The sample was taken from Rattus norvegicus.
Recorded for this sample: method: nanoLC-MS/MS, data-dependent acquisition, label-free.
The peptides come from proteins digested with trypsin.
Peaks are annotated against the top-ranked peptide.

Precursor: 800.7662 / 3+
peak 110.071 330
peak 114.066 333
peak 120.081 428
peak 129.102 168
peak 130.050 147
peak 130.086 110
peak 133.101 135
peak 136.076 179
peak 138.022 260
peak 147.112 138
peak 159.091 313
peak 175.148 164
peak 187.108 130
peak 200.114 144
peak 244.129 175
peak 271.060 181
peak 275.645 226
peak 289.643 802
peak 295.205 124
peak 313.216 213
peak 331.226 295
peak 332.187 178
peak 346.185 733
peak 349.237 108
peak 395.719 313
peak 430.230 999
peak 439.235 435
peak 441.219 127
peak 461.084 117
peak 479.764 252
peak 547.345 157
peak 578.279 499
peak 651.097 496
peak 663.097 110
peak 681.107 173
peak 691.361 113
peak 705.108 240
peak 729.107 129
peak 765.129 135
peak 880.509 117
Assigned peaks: 147.112 -> y1, 547.345 -> y5, 880.509 -> y8, 200.114 -> b1, 441.219 -> b4, 578.279 -> b5, 289.643 -> b5^2, 691.361 -> b6, 346.185 -> b6^2, 395.719 -> b7^2, 439.235 -> b8^2, 129.102 -> y1-H2O, 130.086 -> y1-NH3, 430.230 -> b8-H2O^2, 479.764 -> b9-H2O^2, 187.108 -> internal-VS, 110.071 -> immonium H, 120.081 -> immonium F
Peptide call: [+43.0058]-RPSGHLVSVLSGSEASFVSSLIK 35%
Neutral mass: 2399.277 Da